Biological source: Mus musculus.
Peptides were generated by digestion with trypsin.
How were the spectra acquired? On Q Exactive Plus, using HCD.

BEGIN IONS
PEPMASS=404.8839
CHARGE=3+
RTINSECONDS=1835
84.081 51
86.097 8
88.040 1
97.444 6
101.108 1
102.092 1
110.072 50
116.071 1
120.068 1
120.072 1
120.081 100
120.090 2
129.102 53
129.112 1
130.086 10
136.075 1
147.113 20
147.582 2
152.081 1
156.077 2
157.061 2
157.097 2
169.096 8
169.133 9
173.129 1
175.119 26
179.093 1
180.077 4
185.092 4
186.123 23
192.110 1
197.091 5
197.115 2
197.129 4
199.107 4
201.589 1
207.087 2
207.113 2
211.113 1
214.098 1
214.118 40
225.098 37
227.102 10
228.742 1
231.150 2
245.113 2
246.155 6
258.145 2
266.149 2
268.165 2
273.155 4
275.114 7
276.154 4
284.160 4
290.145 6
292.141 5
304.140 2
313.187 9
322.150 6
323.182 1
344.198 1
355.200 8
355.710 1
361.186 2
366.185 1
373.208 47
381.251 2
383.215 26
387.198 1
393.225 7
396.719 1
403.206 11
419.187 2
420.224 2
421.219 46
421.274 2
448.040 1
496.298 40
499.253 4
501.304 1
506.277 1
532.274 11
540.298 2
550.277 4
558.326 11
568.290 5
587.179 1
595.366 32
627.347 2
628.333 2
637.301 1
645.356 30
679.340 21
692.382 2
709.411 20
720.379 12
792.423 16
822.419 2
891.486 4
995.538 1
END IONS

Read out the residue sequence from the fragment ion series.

The precursor sits at m/z 404.8839 with charge 3+, so the neutral mass is 1211.630 Da.

The y-ion series, read from the C-terminus, with a start of 19.018 (water plus a proton):
y1 147.113: +128.095 = K
y2 276.154: +129.041 = E
y3 373.208: +97.054 = P
y4 501.304: +128.096 = K
y5 558.326: +57.022 = G
y6 645.356: +87.030 = S
y7 792.423: +147.067 = F
y8 891.486: +99.063 = V
The whole peptide (MH+) lies 321.15 above the last y ion, matching unidentified residues

The b series goes from the N-terminus, and its starting value is a proton (1.007):
b2 225.098: +224.091 = tentatively H + S, order unknown
b3 322.150: +97.052 = P
b4 421.219: +99.069 = V
b5 568.290: +147.071 = F

The steps fix (224.091 Da)PVFSGKPEK, where a mass stands for residues that they leave open.

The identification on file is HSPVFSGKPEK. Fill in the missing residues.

HS accounts for the 224.091 gap (calc. 224.091).
Its calculated mass is 1211.630 Da, and the precursor gives 1211.630.

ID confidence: secure
Marked peaks: imm(F) 120.08, y1-H2O 129.10, imm(K-NH3) 84.08, imm(H) 110.07, y3 373.21, b4 421.22, b2 225.10, y6 645.36, internal GK 186.12, y1 147.11, y7 792.42, y5 558.33, b4-H2O 403.21, internal PE 227.10, y1-NH3 130.09, internal PV-CO 169.13, y3-H2O 355.20, a4 393.23, b3 322.15, b5 568.29, internal PE-CO 199.11, internal SPV 284.16, y2 276.15, internal SGK 273.16, y8 891.49, b5-H2O 550.28, internal SP 185.09, internal PV 197.13, y2-H2O 258.15, internal FSGK 420.22, internal SP-CO 157.10, b8-H2O 822.42, internal SPV-H2O 266.15, b3-H2O 304.14, y6-H2O 627.35, b2-H2O 207.09, y6-NH3 628.33, y7^2 396.72, y4 501.30, b4^2 211.11, imm(K) 101.11, b6-H2O 637.30, internal PVF 344.20, y6^2 323.18